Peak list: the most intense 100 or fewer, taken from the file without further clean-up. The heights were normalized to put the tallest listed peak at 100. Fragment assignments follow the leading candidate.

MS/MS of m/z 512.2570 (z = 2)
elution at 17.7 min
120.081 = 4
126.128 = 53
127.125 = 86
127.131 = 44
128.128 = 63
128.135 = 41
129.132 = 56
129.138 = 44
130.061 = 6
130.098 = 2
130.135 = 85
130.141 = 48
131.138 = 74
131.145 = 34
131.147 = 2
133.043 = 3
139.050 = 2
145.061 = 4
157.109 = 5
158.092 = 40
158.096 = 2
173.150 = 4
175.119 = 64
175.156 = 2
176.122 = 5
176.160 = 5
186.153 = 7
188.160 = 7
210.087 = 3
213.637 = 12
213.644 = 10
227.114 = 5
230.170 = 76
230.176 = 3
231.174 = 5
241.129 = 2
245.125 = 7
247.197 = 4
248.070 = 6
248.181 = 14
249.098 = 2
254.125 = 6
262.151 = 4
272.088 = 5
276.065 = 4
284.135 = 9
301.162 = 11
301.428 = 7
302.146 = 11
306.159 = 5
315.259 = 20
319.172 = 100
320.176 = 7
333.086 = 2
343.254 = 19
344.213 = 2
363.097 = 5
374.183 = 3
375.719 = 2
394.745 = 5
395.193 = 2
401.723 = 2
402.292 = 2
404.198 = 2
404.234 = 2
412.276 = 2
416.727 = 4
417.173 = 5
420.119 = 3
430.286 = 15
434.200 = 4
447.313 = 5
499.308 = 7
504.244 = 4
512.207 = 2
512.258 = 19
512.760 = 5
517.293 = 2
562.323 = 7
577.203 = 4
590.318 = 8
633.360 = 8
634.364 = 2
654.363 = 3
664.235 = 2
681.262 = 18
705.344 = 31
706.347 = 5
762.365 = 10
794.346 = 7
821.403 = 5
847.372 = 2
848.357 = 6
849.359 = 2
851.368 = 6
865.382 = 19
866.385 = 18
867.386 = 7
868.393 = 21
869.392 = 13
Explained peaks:
y1 +R 175.12
y2 +S 262.15
y3 +G 319.17
y4 +D 434.20
y6 +SC(cam) 681.26
b1 +(tmt)-L 343.25
b2 +S 430.29
b3 +C(cam) 590.32
b4 +D 705.34
b5 +G 762.37
y1-H2O 157.11
y1-NH3 158.09
y2-NH3 245.13
y3-H2O 301.16
y3-NH3 302.15
y4-NH3 417.17
y5-NH3 577.20
y6-NH3 664.24
b2-H2O 412.28
a1 315.26
a2 402.29
a3 562.32
p(2+) 512.26
int(GS) 145.06
int(SC(cam)) 248.07
int(C(cam)D) 276.07
int(C(cam)DG) 333.09
int(SC(cam)D) 363.10
int(SC(cam)DG) 420.12
immonium C(cam) 133.04
cleaved tag 230.17
reporter 126.13
reporter 127.13
reporter 127.13
reporter 128.13
reporter 128.14
reporter 129.13
reporter 129.14
reporter 130.14
reporter 130.14
reporter 131.14
reporter 131.15
reporter 131.15
y1 13C 176.12
cleaved tag 13C 231.17
y3 13C 320.18
p(2+) 13C 512.76
b4 13C 706.35
Match: (tmt)-LSC(cam)DGSR (confidence 0.99)
Modified residues: a TMT 6/10/11-plex tag on the N-terminus and carbamidomethylation on C3
Theoretical neutral mass: 1022.5018 Da
Explained intensity: 80%
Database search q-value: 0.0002
Protein match: Gamma-aminobutyric acid type B receptor subunit 1 (Gabbr1, Q9WV18)
Species: Mus musculus
Measured neutral mass: 1022.499 Da
Residues the ladder does not order: none

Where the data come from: The sample derives from Mus musculus. The sample: run type: fraction series; material: hippocampus; time: 12 months of age; extract: RIPA-insoluble fraction (8 M urea, 2% SDS); tmt mix: wild type and N40K transgenic; fraction: 35. The protease here was trypsin. Run on Q Exactive HF, fragmented with HCD.